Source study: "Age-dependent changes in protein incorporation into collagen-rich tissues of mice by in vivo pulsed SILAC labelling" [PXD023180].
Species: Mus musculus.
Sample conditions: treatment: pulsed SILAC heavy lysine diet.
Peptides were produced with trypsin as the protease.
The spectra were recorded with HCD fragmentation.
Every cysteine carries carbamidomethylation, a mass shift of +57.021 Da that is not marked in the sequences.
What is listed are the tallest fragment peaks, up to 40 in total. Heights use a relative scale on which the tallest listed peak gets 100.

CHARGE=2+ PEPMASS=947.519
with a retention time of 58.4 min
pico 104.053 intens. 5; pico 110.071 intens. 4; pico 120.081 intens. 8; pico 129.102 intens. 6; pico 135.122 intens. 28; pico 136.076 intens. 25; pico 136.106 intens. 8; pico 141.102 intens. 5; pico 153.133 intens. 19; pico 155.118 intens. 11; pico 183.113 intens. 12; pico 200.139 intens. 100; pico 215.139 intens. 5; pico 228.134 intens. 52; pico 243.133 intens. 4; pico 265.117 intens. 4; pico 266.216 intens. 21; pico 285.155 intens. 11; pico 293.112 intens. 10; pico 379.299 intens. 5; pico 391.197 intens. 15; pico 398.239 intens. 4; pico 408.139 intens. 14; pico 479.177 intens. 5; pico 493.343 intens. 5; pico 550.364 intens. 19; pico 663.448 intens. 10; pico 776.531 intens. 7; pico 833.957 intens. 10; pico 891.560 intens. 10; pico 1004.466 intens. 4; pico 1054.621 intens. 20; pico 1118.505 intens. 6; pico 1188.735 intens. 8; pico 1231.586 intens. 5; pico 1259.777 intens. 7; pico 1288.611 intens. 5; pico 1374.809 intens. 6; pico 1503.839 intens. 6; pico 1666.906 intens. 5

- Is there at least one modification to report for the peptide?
  Yes. To report: a heavy SILAC label on K7 and a heavy SILAC label on K16.

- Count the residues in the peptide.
  The peptide has 16 residues.

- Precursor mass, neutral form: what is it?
  Computed: 1893.023 Da. Method: (m/z − 1.00728) × 2.

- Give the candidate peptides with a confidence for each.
  #1 NIYEDAK(+6)YDIIGNILK(+6) - 99%

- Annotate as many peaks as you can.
  135.122 y1-H2O, 136.076 imm Y, 136.106 y1-NH3, 153.133 y1, 200.139 a2, 228.134 b2, 265.117 internal YE-CO, 266.216 y2, 285.155 internal IGN, 293.112 internal YE, 379.299 y3, 391.197 b3, 398.239 internal IIGN, 408.139 internal YED, 479.177 internal YEDA, 493.343 y4, 550.364 y5, 663.448 y6, 776.531 y7, 833.957 y14(2+), 891.560 y8, 1054.621 y9, 1118.505 b9, 1188.735 y10, 1231.586 b10, 1259.777 y11, 1374.809 y12, 1503.839 y13, 1666.906 y14

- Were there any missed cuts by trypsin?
  The peptide contains none.

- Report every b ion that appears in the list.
  b2, b3, b9 and b10.

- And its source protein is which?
  Neutrophilic granule protein (Ngp, O08692), residues 150 to 165.